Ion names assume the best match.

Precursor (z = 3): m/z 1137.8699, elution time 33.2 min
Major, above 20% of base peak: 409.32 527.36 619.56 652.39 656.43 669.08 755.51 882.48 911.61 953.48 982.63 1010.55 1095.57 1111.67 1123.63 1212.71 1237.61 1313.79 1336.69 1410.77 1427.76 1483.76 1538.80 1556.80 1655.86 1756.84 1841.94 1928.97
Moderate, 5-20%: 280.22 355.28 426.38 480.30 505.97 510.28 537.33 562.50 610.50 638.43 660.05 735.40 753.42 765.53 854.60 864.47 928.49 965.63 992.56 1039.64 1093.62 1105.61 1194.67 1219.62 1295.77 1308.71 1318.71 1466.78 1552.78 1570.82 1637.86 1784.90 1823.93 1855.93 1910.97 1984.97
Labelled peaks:
mz,ion
1556.80,y15+
1336.69,b14+
1212.71,y12+
911.61,y9+
1237.61,b13+
982.63,y10+
1427.76,y14+
1010.55,b11+
1123.63,b12+
669.08,b14++
1111.67,y11+
953.48,b10+
755.51,y7+
1313.79,y13+
1483.76,b15+
1928.97,y19+
882.48,b9+
1655.86,y16+
1538.80,y15-H2O+
1841.94,y18+
656.43,y6+
619.56,b13++
1410.77,y14-NH3+
1756.84,b18+
1095.57,a12+
652.39,b7+
527.36,y5+
409.32,b4+
854.60,y8+
355.28,y3+
864.47,b9-H2O+
480.30,b5+
1855.93,b19+
1570.82,b16+
753.42,b8+
280.22,b3+
1194.67,y12-H2O+
1910.97,y19-H2O+
505.97,b11++
562.50,b12++
1318.71,b14-H2O+
1466.78,y29++ or b15-NH3+
1552.78,b16-H2O+
426.38,y4+
1984.97,b20+
1093.62,y11-H2O+
1308.71,a14+
1823.93,y18-H2O+
1784.90,y17+
510.28,y5-NH3+
1219.62,b13-H2O+
1637.86,y16-H2O+
992.56,b11-H2O+
1295.77,y13-H2O+
660.05,b14-H2O++
928.49,b19++
1105.61,b12-H2O+
735.40,b8-H2O+
638.43,y6-H2O+
537.33,b6+
Best candidate: AAHEAGDTEAGLNVFSGEVENTTEAGVVETAHAK - secure
Modified residues: none
Calculated mass: 3410.5862 Da
Precursor error: +0.5 ppm
Matched intensity: 98%
Bonds covered: 29 of 33
Neutral mass: 3410.588 Da

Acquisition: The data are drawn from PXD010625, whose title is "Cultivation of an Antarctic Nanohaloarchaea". Sample details: run type: fraction series; organism: Candidatus Nanohaloarchaeum antarcticus with Halorubrum lacusprofundi (enrichment co-culture); material: cells (whole cell protein extract); extract: SDS-PAGE gel slice, in-gel trypsin digest; fraction: gel slice 52-95 kDa. Digested with trypsin. The data come from Orbitrap Fusion Lumos. MS2 resolution: low (0.5 m/z tolerance).